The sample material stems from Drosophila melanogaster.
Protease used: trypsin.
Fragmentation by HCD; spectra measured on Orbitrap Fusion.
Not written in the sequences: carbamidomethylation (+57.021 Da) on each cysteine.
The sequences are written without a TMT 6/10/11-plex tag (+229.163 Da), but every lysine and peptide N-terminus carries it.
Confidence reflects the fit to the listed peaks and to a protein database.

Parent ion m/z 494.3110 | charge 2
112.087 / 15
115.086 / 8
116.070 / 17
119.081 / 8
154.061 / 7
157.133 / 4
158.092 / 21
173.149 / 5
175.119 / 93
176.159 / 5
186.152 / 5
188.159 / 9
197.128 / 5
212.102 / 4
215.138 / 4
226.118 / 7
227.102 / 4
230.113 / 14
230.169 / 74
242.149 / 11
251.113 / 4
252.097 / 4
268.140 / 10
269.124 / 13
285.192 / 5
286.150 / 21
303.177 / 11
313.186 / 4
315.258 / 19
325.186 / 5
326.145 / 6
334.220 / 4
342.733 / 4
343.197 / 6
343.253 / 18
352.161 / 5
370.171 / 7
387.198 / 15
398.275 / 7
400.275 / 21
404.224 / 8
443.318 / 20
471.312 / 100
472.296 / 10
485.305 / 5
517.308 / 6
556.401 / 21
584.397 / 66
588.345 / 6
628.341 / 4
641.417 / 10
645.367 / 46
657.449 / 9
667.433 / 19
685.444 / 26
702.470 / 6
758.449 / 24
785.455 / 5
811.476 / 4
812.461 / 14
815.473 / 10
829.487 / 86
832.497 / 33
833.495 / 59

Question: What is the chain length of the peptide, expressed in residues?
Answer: 7 residues in total.

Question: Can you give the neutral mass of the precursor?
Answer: The m/z less the proton mass (1.00728), all multiplied by 2, is 986.607 Da.

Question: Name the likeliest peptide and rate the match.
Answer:
1. LGALTQR, probability 99%

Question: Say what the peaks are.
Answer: b3 471.312, y1 175.119, cleaved tag 230.169, b4 584.397, y6 645.367, b5 685.444, a4 556.401, b2 400.275, y2-NH3 286.150, y1-NH3 158.092, a3 443.318, b5-H2O 667.433, a1 315.258, b1 343.253, y3-NH3 387.198, immonium R-NH3 112.087, int(TQ) 230.113, y2 303.177, int(GAL) 242.149, a5 657.449, y3 404.224, int(LTQ) 343.197, y4 517.308, y5 588.345, p-H2O²⁺ 485.305, int(LT-H2O) 197.128, int(LTQ-H2O) 325.186, int(TQ-H2O) 212.102, int(LT) 215.138, y6-NH3 628.341

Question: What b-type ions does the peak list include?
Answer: b1, b2, b3, b4 and b5.